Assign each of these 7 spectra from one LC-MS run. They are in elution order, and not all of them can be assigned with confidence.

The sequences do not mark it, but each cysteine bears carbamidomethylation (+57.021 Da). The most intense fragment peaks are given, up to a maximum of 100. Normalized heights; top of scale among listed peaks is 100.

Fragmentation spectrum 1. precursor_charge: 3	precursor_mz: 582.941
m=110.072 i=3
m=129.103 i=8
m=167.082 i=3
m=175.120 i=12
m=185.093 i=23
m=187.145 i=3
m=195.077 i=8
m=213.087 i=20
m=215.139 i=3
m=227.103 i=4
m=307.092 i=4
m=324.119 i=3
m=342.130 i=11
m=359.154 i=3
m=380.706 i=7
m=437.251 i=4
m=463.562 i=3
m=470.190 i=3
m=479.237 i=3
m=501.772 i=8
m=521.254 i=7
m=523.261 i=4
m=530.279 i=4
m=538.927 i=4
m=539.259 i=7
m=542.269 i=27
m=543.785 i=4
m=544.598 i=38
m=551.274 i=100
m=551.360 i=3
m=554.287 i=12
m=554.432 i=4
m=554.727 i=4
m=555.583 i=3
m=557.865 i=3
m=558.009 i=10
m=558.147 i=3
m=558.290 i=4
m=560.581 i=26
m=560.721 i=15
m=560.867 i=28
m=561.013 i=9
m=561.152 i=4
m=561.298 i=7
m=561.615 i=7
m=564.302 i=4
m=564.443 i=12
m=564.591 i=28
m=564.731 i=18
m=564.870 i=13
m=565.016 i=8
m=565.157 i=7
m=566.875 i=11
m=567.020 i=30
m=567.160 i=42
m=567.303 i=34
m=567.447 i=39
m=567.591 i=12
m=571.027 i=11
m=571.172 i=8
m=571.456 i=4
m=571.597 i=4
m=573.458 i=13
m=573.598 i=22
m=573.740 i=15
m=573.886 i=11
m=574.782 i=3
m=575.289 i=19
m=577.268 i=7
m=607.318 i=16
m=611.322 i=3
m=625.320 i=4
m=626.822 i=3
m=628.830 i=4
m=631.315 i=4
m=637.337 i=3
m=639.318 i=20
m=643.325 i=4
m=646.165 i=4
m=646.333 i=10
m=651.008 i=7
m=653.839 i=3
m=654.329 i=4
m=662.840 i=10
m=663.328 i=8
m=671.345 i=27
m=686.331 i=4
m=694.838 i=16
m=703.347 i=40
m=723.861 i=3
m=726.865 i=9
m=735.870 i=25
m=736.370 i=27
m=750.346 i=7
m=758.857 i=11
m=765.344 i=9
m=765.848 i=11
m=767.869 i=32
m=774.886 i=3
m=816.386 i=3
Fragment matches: 175.120 y1, 185.093 a2, 195.077 b2-18, 213.087 b2, 324.119 b3-18, 342.130 b3, 380.706 y6^2+, 437.251 y7^2+, 470.190 b4, 501.772 y8^2+, 544.598 y13^3+, 575.289 y9^2+, 577.268 precursor-17^3+, 607.318 y10-64^2+, 639.318 y10^2+, 671.345 y11-64^2+, 694.838 y11-17^2+, 703.347 y11^2+, 735.870 y12-64^2+, 736.370 y12-64^2+ isotope, 758.857 y12-18^2+, 767.869 y12^2+
Peptide matches:
1. DPEQQM[Oxidation]ELNRESVR [99%]

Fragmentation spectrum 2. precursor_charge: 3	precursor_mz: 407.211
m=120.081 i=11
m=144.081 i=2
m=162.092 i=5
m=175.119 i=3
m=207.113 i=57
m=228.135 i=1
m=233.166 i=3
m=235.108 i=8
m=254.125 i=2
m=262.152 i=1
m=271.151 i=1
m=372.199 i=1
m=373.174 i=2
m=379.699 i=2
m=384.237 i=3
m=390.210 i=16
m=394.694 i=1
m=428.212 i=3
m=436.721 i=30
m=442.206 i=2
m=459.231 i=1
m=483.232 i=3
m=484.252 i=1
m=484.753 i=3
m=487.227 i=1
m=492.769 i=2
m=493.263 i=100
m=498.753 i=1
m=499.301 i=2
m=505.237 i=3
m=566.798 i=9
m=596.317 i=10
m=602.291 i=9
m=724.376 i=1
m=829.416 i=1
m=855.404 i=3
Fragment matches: 120.081 imm. F, 175.119 y1, 207.113 a2, 228.135 internal-IN, 235.108 b2, 262.152 y2, 271.151 internal-NR, 372.199 y3-18, 379.699 y6^2+, 384.237 internal-INR, 390.210 y3, 428.212 y7-17^2+, 436.721 y7^2+, 483.232 internal-NRPN[Deamidated], 484.753 y8-17^2+, 487.227 y4-18, 493.263 y8^2+, 505.237 y4, 566.798 y9^2+, 602.291 y5, 855.404 y7-17
Peptide matches:
1. SFINRPN[Deamidated]QSR [99%]

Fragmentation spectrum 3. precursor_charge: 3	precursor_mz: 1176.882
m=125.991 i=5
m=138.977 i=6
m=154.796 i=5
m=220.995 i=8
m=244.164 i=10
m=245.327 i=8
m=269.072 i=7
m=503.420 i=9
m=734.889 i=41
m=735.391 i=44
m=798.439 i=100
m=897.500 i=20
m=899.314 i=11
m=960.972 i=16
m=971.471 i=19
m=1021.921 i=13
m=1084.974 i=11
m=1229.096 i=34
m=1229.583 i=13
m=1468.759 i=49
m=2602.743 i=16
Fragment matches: 244.164 y2, 734.889 y15^2+, 735.391 y15^2+ isotope, 798.439 y7, 897.500 y8, 1021.921 b17-17^2+, 1468.759 y15
Peptide matches:
1. SENENQEQIEESKEQQEPSSGGSVVPTVQEPK with an M+1 precursor [55%]

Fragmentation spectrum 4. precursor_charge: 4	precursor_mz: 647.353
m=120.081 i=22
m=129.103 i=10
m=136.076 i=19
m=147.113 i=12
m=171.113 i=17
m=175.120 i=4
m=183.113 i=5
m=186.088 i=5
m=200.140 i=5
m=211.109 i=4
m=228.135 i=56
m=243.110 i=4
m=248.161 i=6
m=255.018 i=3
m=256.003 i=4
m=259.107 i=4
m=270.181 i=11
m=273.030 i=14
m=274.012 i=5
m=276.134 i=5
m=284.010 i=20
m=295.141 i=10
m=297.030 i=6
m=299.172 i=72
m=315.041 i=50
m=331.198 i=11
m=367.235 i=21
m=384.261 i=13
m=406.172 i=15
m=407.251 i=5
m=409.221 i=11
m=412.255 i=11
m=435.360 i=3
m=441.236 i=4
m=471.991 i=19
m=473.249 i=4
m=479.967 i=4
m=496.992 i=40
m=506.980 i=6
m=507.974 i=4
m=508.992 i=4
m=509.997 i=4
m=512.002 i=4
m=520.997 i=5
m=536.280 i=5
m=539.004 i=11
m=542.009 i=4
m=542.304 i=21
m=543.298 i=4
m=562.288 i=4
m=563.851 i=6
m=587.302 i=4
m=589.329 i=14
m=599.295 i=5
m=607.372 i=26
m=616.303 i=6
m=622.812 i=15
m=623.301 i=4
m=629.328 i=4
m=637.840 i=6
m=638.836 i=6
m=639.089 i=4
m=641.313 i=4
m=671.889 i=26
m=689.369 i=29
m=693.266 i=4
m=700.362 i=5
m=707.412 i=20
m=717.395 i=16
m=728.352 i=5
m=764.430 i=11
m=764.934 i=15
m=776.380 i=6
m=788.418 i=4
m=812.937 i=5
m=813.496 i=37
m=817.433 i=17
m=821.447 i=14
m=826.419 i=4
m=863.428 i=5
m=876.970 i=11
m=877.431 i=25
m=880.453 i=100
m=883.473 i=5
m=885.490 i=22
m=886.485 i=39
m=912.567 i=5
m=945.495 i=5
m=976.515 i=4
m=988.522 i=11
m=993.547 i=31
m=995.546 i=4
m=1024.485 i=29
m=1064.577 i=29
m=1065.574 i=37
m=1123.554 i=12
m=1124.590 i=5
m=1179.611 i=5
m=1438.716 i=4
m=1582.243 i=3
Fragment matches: 120.081 imm. F, 175.120 y1, 407.251 y7^2+, 409.221 b7^2+, 473.249 b8^2+, 542.304 b5, 563.851 y10^2+, 587.302 b10^2+, 607.372 y11^2+, 622.812 b11^2+, 671.889 y12^2+, 689.369 b6, 707.412 y13^2+, 764.430 y14^2+, 764.934 y14^2+ isotope, 812.937 y15-17^2+, 813.496 y7, 817.433 b7, 821.447 y15^2+, 876.970 y16-17^2+, 885.490 y16^2+, 912.567 y8, 945.495 b8
Peptide matches:
1. GSRLQFQQNNAESTIVPIKGKDR [99%]

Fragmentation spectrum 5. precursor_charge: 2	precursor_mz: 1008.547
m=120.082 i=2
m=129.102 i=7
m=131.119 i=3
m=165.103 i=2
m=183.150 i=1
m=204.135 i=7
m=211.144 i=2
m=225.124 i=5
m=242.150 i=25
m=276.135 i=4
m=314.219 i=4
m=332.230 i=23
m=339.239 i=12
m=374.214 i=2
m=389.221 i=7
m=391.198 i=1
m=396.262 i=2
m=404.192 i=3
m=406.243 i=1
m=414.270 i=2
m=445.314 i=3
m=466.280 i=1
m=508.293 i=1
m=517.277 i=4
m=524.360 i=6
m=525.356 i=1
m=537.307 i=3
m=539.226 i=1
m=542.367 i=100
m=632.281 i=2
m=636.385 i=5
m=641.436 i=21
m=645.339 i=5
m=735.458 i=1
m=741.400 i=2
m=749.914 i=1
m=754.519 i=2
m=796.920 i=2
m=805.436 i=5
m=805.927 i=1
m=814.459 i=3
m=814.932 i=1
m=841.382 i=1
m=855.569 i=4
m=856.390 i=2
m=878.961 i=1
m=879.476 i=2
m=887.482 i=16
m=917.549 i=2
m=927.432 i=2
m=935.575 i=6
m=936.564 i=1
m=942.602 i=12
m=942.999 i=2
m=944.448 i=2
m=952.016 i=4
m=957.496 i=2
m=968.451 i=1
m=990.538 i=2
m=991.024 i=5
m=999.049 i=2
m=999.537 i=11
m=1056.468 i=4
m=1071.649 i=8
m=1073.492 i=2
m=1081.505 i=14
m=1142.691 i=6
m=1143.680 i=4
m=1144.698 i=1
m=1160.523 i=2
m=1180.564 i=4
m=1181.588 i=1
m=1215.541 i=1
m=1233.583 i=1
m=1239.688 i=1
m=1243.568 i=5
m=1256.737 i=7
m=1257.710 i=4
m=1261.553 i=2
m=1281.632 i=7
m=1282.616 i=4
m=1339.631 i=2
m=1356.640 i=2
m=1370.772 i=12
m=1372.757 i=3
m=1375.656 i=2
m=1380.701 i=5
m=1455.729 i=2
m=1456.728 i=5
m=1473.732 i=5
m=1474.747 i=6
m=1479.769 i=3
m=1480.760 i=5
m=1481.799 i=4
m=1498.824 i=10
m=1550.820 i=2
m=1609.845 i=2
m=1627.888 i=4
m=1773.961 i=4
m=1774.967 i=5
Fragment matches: 120.082 imm. F, 129.102 y1-18, 183.150 internal-PI-28, 204.135 y2, 211.144 internal-PI, 225.124 b2-17, 242.150 b2, 276.135 internal-QF, 314.219 y3-18, 332.230 y3, 339.239 internal-PIK, 389.221 b3, 396.262 internal-PIKG, 404.192 internal-QFQ, 445.314 y4, 517.277 b4, 542.367 y5, 641.436 y6, 645.339 b5, 741.400 y14-17^2+, 749.914 y14^2+, 754.519 y7, 805.436 y15-17^2+, 855.569 y8, 856.390 b7-17, 878.961 y16-17^2+, 887.482 y16^2+, 927.432 b8-17, 942.602 y9, 942.999 y17-17^2+, 944.448 b8, 999.049 precursor-18^2+, 999.537 precursor-17^2+, 1056.468 b9-17, 1071.649 y10, 1073.492 b9, 1142.691 y11, 1160.523 b10, 1239.688 y12-17, 1243.568 b11-18, 1256.737 y12, 1356.640 b12-18, 1370.772 y13, 1455.729 b13-18, 1456.728 b13-17, 1473.732 b13, 1474.747 b13 isotope, 1481.799 y14-17, 1498.824 y14, 1609.845 y15-17, 1773.961 y16, 1774.967 y16 isotope
Peptide matches:
1. LQFQQNNAESTIVPIKGK with an M+1 precursor [90%]

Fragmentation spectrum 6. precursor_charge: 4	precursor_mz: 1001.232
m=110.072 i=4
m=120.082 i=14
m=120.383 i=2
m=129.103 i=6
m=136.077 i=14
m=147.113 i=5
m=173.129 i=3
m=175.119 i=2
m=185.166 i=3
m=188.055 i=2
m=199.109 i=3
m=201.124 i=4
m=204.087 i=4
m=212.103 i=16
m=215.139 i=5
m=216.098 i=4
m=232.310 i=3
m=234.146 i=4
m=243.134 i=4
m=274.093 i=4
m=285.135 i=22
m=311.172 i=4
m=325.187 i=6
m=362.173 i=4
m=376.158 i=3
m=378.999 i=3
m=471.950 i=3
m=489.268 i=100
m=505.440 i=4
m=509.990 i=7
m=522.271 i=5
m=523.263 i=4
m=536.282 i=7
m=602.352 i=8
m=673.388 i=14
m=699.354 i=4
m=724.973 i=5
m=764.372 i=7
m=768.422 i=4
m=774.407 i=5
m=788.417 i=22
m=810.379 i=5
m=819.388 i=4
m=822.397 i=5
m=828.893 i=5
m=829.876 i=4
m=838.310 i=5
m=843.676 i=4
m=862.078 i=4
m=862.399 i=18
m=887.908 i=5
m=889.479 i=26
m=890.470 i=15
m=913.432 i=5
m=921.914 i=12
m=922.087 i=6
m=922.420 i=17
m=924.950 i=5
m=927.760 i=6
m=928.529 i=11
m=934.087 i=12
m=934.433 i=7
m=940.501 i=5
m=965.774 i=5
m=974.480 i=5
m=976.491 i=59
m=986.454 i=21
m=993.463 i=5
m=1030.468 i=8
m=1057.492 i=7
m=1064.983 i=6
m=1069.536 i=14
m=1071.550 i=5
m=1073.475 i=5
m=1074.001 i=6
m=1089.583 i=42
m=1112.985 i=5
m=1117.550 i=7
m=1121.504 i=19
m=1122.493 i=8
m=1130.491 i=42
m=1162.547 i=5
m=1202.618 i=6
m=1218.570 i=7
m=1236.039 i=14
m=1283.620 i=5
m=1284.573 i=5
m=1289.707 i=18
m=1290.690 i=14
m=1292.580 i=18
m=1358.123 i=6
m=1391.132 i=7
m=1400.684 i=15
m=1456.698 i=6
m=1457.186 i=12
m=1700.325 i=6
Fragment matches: 110.072 imm. H, 120.082 imm. F, 129.103 y1-18, 147.113 y1, 173.129 internal-SL-28, 201.124 internal-SL, 212.103 internal-NP, 215.139 internal-LE-28, 216.098 internal-NT, 234.146 y2, 243.134 internal-LE, 285.135 b2, 325.187 internal-PNL, 489.268 y5, 536.282 y11-18^2+, 602.352 y6, 673.388 y7, 764.372 b12^2+, 788.417 y8, 828.893 b13^2+, 889.479 y9, 921.914 b15^2+, 922.420 b15^2+ isotope, 976.491 y10, 986.454 b16^2+, 1071.550 y11-18, 1073.475 b18^2+, 1089.583 y11, 1121.504 b19-18^2+, 1130.491 b19^2+, 1236.039 b21^2+, 1289.707 y13, 1292.580 b22^2+, 1391.132 b24-18^2+, 1456.698 b25^2+
Peptide matches:
1. FHINWEDNTEKLEDAESSNPNLQSLLSTDALPSASK with an M+1 precursor [85%]
2. FHINWEDNTEKLEDAESSNPNLQ[Deamidated]SLLSTDALPSASK [5%]

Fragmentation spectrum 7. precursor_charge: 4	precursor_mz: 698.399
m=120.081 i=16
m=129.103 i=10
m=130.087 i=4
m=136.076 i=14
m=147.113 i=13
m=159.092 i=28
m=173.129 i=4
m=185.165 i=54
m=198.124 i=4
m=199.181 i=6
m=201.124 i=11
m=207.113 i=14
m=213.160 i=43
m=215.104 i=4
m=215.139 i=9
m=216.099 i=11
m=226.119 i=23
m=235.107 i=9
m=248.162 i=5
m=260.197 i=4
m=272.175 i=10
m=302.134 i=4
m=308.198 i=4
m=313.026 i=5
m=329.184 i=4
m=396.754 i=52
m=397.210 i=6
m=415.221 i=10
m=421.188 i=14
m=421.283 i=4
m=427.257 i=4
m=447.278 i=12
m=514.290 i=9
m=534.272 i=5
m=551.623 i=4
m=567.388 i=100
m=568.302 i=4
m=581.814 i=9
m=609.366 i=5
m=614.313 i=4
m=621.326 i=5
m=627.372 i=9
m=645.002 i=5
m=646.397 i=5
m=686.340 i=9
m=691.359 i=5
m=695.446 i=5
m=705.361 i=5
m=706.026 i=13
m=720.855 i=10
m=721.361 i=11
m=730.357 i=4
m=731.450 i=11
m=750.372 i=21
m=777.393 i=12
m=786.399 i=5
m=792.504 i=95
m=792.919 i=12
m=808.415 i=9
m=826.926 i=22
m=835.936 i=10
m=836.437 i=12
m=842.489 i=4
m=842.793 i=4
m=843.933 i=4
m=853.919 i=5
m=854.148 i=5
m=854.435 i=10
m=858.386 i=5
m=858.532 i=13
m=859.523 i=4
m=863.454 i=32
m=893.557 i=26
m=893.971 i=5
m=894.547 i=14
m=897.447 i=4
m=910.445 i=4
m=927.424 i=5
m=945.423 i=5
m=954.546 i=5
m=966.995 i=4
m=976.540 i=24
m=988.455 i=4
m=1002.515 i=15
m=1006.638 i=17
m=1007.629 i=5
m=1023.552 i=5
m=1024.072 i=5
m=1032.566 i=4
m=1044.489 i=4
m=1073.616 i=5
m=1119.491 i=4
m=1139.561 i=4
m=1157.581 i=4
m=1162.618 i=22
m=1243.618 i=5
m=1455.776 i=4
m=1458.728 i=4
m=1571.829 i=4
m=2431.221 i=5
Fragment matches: 129.103 y1-18, 130.087 y1-17, 147.113 y1, 173.129 internal-SL-28, 185.165 a2, 198.124 internal-PQ-28, 201.124 internal-SL, 213.160 b2, 215.104 internal-VD, 215.139 internal-TL, 216.099 internal-QS, 226.119 internal-PQ, 260.197 y2, 302.134 internal-VDS, 308.198 internal-PPL, 329.184 internal-LQS, 396.754 y7^2+, 415.221 internal-LVDS, 421.283 internal-PPLL, 427.257 b4, 447.278 y8^2+, 514.290 b5, 567.388 y5, 609.366 b6-18, 621.326 b11^2+, 627.372 b6, 646.397 internal-PQPPLL, 695.446 y6, 792.504 y7, 826.926 b15-18^2+, 835.936 b15^2+, 836.437 b15^2+ isotope, 893.557 y8, 1006.638 y9, 1024.072 y18-17^2+, 1032.566 y18^2+, 1455.776 b13
Peptide matches:
1. VLVDSLVEDDRTLQSLLTPQPPLLK with an M+1 precursor [90%]

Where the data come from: Species of origin: Homo sapiens. Digestion protease: trypsin. The experiment used HCD for fragmentation.